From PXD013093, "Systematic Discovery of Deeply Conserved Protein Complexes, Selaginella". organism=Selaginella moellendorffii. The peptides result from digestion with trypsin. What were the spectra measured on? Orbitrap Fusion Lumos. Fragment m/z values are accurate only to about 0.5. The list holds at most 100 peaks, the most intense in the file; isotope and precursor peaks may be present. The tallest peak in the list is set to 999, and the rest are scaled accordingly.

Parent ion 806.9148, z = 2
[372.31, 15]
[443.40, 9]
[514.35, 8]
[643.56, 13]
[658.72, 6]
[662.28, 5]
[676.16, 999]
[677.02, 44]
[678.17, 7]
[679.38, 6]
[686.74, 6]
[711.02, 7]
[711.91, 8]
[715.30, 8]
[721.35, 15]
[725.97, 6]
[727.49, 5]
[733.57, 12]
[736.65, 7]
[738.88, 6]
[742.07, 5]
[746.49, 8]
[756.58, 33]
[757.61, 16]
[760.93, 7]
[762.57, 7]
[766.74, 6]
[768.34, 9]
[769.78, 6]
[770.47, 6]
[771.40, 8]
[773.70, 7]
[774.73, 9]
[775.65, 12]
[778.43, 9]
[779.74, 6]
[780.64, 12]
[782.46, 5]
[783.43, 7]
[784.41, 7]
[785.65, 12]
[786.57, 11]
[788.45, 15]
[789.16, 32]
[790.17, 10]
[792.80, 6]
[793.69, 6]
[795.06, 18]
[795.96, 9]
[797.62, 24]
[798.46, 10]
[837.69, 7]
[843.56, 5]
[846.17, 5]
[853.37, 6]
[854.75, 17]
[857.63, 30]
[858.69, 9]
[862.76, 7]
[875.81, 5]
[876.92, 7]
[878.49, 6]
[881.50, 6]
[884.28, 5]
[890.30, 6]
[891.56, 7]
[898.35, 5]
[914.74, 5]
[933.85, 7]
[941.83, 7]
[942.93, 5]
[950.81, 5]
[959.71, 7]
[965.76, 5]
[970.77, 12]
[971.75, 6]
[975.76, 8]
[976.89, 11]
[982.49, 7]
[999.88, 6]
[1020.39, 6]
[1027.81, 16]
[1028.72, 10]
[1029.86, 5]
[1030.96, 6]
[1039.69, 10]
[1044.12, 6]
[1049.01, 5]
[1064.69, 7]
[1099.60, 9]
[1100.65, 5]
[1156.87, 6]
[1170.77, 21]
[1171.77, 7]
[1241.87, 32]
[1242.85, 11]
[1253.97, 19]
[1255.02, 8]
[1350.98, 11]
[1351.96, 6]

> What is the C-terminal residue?
It is lysine (K).

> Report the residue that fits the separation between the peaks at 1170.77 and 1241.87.
Taking the difference yields 71.10, in agreement with alanine (A), residue mass 71.04.

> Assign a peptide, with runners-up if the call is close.
FDPPEGITLEAAPQK
P(correct): 99%

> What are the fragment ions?
y13++ (676.16) | b11 (1170.77) | b11 13C (1171.77) | b12 (1241.87) | b12 13C (1242.85)

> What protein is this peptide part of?
L-ascorbate peroxidase (SELMODRAFT_108251, D8S4D0), residues 331 to 345; the same sequence is also encoded elsewhere (other genes: 1).